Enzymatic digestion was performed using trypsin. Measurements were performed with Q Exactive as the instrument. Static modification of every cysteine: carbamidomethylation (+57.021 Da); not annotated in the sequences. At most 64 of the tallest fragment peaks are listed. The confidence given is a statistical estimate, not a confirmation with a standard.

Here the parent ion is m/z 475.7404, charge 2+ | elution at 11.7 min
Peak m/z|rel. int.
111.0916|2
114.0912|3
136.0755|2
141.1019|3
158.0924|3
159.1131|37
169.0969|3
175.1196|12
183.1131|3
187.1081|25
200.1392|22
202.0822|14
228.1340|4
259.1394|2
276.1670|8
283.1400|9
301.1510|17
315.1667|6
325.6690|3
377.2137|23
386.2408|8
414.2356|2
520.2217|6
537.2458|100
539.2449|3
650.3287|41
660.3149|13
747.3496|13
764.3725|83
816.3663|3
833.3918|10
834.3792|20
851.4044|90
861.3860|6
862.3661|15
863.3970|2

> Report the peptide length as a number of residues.
8 residues.

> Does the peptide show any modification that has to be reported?
Modifications to report: none.

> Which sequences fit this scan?
VSNICTTR
Confidence in the match: 0.99

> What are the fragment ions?
ion	m/z
y1-NH3	158.0924
a2	159.1131
b2-H2O	169.0969
y1	175.1196
b2	187.1081
NI-CO internal	200.1392
SN internal	202.0822
NI internal	228.1340
y2-NH3	259.1394
y2	276.1670
b3-H2O	283.1400
b3	301.1510
SNI internal	315.1667
y5²⁺	325.6690
y3	377.2137
a4	386.2408
b4	414.2356
y4-NH3	520.2217
y4	537.2458
y5	650.3287
y6-NH3	747.3496
y6	764.3725
y7-H2O	833.3918
y7-NH3	834.3792
y7	851.4044